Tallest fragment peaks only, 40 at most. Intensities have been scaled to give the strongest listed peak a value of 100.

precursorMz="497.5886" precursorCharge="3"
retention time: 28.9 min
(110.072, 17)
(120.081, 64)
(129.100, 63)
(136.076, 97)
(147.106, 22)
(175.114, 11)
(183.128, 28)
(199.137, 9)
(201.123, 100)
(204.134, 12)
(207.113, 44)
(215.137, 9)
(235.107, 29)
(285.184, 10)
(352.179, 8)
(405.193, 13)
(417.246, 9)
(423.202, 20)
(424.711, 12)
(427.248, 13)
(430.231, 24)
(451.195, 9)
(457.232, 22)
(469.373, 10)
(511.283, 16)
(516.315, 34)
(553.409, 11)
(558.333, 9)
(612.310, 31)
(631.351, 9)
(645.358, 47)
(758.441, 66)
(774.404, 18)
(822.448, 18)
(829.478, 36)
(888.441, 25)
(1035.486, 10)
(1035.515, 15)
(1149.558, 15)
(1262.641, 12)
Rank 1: DLLNFNTDKPEGK 99%
PTMs: none
Elemental formula: C65H103N17O23
Monoisotopic mass: 1489.7413 Da
Precursor mass error: +1.8 ppm
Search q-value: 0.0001
Stretches of unproven order: D1-L2, T7-D8, P10-E11, G12-K13
Annotated peaks: y2+ 204.134, y4+ 430.231, y5+ 558.333, y7+ 774.404, y8+ 888.441, y9+ 1035.515, y10+ 1149.558, y11+ 1262.641, a2+ 201.123, immonium F 120.081

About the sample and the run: The proteins were cleaved with trypsin.